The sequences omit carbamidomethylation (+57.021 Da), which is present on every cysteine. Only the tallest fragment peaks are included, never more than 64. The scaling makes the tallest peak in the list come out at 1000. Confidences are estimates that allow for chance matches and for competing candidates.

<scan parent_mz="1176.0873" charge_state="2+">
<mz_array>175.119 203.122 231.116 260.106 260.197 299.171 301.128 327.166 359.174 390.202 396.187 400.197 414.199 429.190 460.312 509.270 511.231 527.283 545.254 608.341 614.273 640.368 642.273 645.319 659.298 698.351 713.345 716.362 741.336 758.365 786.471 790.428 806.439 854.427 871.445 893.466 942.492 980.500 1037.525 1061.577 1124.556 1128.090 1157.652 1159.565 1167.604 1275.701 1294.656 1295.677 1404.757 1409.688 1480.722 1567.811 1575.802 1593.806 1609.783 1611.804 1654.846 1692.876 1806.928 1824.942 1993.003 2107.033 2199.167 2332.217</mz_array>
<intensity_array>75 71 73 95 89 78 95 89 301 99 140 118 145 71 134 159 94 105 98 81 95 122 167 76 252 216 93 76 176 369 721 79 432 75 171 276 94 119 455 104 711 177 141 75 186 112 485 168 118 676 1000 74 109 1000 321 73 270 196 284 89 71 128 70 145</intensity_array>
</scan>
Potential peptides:
- VMQWNVLADGLSGSSPTSNFIK, near certain
PTMs: none
Calculated monoisotopic mass: 2350.1627 Da
Precursor mass error: -1.1 ppm
Matched intensity: 63%
Bond coverage: 15 of 21
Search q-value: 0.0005
Protein's organism: Nematostella vectensis
Precursor neutral mass: 2350.160 Da
Order not shown by the fragments: V1-M2, G10-L11, P16-T17, S18-F20, I21-K22
Labelled peaks: y15 at 1480.722, y16 at 1593.806, y11 at 1124.556, y14 at 1409.688, y13 at 1294.656, y10 at 1037.525, y7 at 806.439, b6 at 758.365, b3 at 359.174, y18 at 1806.928, y8 at 893.466, b5 at 659.298, y17 at 1692.876, b6-NH3 at 741.336, b7 at 871.445, b5-NH3 at 642.273, y9 at 980.500, internal-WNV at 400.197, y16-H2O at 1575.802, b4 at 545.254, internal-MQ at 260.106, internal-WN at 301.128, b8 at 942.492, y2 at 260.197, y5 at 608.341, b7-NH3 at 854.427, b2 at 231.116, internal-QWN at 429.190, y19 at 1993.003, a2 at 203.122

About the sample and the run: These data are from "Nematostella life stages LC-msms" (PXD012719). The sample under study is from Nematostella vectensis. The protein sample was treated with trypsin for digestion. Acquisition was done on Q Exactive. The peak lists were processed by MaxQuant, which moves fragments of known charge to their 1+ m/z.